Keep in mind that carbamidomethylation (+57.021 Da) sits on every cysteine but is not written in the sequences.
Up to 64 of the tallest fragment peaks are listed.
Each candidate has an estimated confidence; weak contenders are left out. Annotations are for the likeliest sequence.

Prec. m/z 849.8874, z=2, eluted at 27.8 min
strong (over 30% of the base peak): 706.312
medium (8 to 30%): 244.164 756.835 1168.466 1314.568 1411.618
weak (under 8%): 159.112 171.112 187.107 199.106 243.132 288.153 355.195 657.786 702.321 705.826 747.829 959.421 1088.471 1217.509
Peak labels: 244.16 is y2 +PK; 702.32 is y6; 959.42 is y8 +Q(deam)Q; 1088.47 is y9 +E; 1217.51 is y10 +E; 1314.57 is y11 +P; 657.79 is y11++; 1411.62 is y12 +P; 706.31 is y12++; 756.84 is y13++ +T; 187.11 is b2 +SV; 288.15 is b3 +T; 355.20 is y3-H2O; 747.83 is y13-H2O++; 159.11 is a2; 171.11 is TP-CO internal; 199.11 is TP internal
Suggested sequence: SVTPPEEQ(deam)QEAEEPK
Chance of being right: 0.50
Lower-ranked matches: SVTPPEEQQ(deam)EAEEPK, probability 0.50
Same sequence; the site is what is uncertain.
Source protein: M-phase inducer phosphatase 2 (CDC25B, P30305) | Precursor neutral mass: 1697.760 Da

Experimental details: Sampled organism(s): Homo sapiens. Digest: trypsin. The peptide ions were fragmented by HCD.